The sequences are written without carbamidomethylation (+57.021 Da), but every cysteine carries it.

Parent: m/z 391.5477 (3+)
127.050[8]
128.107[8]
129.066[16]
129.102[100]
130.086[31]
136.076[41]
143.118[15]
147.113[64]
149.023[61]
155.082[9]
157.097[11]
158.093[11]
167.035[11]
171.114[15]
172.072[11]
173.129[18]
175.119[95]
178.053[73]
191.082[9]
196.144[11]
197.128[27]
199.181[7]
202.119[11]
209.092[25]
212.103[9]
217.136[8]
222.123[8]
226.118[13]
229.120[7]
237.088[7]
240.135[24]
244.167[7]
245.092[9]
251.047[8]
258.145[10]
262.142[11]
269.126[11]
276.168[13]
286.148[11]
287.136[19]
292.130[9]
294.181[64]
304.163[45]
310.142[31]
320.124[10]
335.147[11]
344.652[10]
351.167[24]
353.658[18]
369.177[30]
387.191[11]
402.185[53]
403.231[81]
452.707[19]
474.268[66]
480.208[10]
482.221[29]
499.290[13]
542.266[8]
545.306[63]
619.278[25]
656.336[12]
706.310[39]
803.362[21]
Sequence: EKELQAAVER [99%]
Molecular formula: C49H85N15O18
Theoretical neutral mass: 1171.6197 Da
Mass error: +1.3 ppm
Explained intensity: 31%
Bonds covered: 7 of 9
Precursor neutral mass: 1171.621 Da
Peaks accounted for: {"y1-NH3": 158.093, "y1": 175.119, "y3^2+": 202.119, "b2-H2O": 240.135, "b2": 258.145, "y2-NH3": 287.136, "y2": 304.163, "b3-H2O": 369.177, "b3": 387.191, "y3": 403.231, "y4": 474.268, "int KELQ": 499.290, "y5": 545.306, "y6-NH3": 656.336}
Likely interfering peptide: NGVTPSHFCR (3+), giving b2 172.072, y3 482.221, y4 619.278, y5 706.310, y6 803.362

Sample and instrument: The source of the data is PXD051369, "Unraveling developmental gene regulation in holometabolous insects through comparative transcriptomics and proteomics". The sample was obtained from Bombyx mori. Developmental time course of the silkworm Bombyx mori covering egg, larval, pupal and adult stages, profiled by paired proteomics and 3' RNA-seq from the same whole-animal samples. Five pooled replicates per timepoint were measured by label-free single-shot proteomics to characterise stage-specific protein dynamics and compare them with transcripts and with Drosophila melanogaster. The sample: material: whole animal; time: egg, freshly laid (white); stage: egg. Digestion: trypsin. Peptides were fragmented with HCD and the spectra were recorded on Orbitrap Exploris 480.